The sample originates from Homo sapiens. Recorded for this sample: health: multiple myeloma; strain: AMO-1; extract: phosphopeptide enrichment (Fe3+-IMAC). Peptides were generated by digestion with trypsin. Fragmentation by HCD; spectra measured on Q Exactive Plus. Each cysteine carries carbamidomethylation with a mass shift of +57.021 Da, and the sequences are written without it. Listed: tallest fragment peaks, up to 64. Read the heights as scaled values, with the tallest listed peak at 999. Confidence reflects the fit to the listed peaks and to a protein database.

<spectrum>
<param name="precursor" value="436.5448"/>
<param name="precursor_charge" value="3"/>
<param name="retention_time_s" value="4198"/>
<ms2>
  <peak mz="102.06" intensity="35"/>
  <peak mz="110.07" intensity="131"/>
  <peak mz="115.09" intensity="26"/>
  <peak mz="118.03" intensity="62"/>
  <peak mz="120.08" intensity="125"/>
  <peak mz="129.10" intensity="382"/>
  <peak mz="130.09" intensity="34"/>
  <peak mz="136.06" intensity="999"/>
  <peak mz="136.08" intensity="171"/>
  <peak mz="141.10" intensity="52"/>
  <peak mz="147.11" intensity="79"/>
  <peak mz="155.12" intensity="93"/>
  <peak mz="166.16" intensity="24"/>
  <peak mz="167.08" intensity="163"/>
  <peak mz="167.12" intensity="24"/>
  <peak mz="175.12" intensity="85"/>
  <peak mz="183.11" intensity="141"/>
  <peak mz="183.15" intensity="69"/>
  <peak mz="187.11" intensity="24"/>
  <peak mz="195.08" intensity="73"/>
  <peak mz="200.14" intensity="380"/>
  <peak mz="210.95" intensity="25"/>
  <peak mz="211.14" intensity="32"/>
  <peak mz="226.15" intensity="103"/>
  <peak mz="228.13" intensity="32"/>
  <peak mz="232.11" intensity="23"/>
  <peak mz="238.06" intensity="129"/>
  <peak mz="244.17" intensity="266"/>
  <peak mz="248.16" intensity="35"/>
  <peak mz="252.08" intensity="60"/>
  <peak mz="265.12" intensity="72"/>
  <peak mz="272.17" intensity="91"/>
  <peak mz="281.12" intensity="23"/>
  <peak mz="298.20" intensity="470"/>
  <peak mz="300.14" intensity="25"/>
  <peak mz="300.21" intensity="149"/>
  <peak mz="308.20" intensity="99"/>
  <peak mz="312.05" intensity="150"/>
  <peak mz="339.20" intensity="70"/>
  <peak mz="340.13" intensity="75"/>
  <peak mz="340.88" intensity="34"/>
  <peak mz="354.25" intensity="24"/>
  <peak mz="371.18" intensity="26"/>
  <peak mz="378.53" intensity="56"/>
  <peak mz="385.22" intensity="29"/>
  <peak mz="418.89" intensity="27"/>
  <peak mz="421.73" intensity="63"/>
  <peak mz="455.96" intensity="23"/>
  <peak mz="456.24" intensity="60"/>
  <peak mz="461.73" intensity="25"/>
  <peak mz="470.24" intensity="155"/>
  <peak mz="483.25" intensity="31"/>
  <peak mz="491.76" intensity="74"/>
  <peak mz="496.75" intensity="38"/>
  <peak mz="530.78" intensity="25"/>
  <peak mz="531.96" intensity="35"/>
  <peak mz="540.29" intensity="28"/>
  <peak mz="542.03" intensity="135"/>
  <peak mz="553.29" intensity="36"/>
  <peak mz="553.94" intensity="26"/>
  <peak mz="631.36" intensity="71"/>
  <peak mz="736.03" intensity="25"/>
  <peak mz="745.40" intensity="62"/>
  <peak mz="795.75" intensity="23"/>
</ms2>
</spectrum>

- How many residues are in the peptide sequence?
  Its length is 11 residues.

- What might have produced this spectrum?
  NLAS[+79.9663]PNCVKPK (very strong)

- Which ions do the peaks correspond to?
  y(1)-H2O	129.10
a(2)	200.14
y(2)	244.17
y(2)-H2O	226.15
y(1)	147.11
y(9)-H3PO4++	491.76
y(5)	631.36
y(7)++	421.73
y(6)	745.40
y(8)-H3PO4++	456.24
y(1)-NH3	130.09
b(2)	228.13
y(3)-H2O	354.25